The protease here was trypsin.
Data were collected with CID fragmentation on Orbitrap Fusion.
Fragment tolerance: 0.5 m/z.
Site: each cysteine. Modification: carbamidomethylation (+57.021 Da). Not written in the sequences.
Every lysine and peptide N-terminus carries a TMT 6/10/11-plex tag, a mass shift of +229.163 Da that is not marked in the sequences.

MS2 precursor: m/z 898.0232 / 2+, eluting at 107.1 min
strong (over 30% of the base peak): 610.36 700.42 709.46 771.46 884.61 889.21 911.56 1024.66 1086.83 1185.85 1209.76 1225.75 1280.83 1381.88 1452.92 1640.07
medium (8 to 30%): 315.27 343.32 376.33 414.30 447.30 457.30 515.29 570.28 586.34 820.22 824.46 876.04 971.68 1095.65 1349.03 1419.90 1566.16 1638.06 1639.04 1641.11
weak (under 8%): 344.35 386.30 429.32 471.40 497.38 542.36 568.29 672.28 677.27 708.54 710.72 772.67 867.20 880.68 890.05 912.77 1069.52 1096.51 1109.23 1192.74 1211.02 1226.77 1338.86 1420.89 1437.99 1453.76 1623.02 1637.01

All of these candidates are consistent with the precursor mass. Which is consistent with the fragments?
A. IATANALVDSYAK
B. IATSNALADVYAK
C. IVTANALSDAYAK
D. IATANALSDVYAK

D = IATANALSDVYAK.

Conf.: 0.99
Fragment matches: 315.27 a1 | 343.32 b1 | 376.33 y1 | 386.30 a2 | 414.30 b2 | 429.32 y2-H2O | 447.30 y2 | 497.38 b3-H2O | 515.29 b3 | 568.29 b4-H2O | 586.34 b4 | 610.36 y3 | 672.28 a5 | 700.42 b5 | 709.46 y4 | 771.46 b6 | 824.46 y5 | 884.61 b7 | 889.21 precursor-H2O²⁺ | 911.56 y6 | 971.68 b8 | 1024.66 y7 | 1069.52 b9-NH3 | 1086.83 b9 | 1095.65 y8 | 1096.51 y8 13C | 1185.85 b10 | 1192.74 y9-NH3 | 1209.76 y9 | 1280.83 y10 | 1349.03 b11 | 1381.88 y11 | 1419.90 b12 | 1420.89 b12 13C | 1452.92 y12 | 1453.76 y12 13C